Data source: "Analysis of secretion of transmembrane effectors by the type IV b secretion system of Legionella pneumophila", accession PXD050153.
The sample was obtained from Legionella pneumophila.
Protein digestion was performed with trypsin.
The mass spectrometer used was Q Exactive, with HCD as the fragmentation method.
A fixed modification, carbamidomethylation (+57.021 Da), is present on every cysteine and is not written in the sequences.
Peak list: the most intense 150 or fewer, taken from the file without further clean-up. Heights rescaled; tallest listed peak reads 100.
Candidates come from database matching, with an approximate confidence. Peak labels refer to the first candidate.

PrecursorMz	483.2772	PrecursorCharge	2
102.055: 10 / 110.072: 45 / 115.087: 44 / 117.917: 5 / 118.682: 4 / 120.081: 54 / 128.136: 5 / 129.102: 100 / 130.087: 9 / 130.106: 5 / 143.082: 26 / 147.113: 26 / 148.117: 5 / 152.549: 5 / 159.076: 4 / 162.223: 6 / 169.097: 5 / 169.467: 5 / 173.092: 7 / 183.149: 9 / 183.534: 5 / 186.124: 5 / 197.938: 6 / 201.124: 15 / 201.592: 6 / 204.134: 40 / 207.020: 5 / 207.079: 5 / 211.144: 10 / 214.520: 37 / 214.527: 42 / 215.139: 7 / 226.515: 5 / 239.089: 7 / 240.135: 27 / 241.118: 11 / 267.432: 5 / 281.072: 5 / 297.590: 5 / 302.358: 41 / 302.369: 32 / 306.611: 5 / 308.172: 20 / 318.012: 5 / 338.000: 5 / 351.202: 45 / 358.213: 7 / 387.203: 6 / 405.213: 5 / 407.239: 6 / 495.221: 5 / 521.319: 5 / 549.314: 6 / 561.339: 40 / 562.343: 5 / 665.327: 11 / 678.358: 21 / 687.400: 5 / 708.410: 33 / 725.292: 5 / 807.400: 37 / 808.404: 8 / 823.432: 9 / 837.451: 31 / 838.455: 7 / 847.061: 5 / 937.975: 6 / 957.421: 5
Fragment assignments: immonium E at 102.055, immonium F at 120.081, y1-H2O+ at 129.102, y1-NH3+ at 130.087, y1-H2O+ isotope at 130.106, y1+ at 147.113, y1+ isotope at 148.117, y2-H2O+ at 186.124, y2+ at 204.134, b2-H2O+ at 240.135, b2-NH3+ at 241.118, y3+ at 351.202, FPI internal at 358.213, b3-H2O+ at 387.203, b3+ at 405.213, y5+ at 561.339, y5+ isotope at 562.343, y6+ at 708.410, y7+ at 837.451, y7+ isotope at 838.455
Best candidate: KEFPIFGK
ID confidence: confident
Mods: none
Monoisotopic mass: 964.5382 Da
Bond coverage: 6 of 7
Measured neutral mass: 964.540 Da
Peptide ends: one end was not made by the enzyme